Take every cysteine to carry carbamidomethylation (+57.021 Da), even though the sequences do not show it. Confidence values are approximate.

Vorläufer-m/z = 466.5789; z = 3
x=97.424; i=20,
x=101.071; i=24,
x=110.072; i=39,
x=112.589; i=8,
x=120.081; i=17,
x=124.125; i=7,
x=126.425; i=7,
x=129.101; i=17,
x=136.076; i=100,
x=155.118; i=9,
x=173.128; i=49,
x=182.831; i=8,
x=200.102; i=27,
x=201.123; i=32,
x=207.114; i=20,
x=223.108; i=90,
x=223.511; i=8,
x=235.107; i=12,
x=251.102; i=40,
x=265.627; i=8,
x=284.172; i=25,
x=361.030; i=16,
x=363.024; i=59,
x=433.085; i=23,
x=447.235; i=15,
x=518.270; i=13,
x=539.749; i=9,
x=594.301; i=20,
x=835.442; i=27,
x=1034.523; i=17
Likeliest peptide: LSYAQLQFYHK (0.99)
Modified residues: none; Molecular formula: C67H96N16O17; Intensity explained: 74%; Cleavages seen: 6 of 10; Source protein: ArnR1-like winged helix-turn-helix domain-containing protein (NVIE_010340, A0A060HF26); Observed mass: 1396.715 Da
Marked peaks: 101.07 Q immonium, 110.07 H immonium, 120.08 F immonium, 129.10 y1-18, 136.08 Y immonium, 173.13 a2, 200.10 internal AQ, 201.12 b2, 207.11 internal YA-28, 223.11 internal SY-28, 235.11 internal YA, 251.10 internal SY, 284.17 y2, 447.24 y3, 594.30 y4, 835.44 y6, 1034.52 y8

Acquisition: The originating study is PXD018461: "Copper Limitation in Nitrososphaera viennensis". organism=Nitrososphaera viennensis EN76. Experimental condition: strain: EN76; material: cells; treatment: copper limitation (TETA chelator); time: 13 days; extract: TRIzol protein extract. Cleavage enzyme: trypsin. Instrument = Q Exactive Plus. These are deconvoluted peaks, so an ion of higher charge, the precursor included, can appear at its 1+ m/z.